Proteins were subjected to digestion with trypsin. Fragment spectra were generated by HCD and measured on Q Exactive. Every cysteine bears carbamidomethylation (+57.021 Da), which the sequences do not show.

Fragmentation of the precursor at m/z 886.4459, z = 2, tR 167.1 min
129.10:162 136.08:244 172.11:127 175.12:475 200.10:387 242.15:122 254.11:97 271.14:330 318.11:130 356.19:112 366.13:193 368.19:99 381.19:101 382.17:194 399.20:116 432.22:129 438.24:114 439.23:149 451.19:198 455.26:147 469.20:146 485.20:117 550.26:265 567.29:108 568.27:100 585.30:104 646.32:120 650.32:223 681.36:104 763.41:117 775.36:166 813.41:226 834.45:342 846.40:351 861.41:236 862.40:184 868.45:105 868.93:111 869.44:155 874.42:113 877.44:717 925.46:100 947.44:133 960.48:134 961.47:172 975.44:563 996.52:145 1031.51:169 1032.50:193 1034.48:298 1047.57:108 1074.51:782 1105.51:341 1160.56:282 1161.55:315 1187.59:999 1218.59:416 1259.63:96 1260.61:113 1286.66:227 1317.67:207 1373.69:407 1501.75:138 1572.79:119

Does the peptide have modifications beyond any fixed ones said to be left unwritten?
No, nothing to report.

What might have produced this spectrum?
- QAAQSVIVEAEQEVDR 0.99

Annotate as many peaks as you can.
  172.11 a2
  175.12 y1
  200.10 b2
  254.11 b3-NH3
  271.14 b3
  381.19 b4-H2O
  382.17 b4-NH3
  399.20 b4
  469.20 b5-NH3
  567.29 b6-H2O
  568.27 b6-NH3
  585.30 b6
  646.32 y5
  681.36 b7-NH3
  775.36 y6
  813.41 y15-H2O++
  846.40 y7
  877.44 precursor-H2O++
  975.44 y8
  1074.51 y9
  1187.59 y10
  1286.66 y11
  1373.69 y12
  1501.75 y13
  1572.79 y14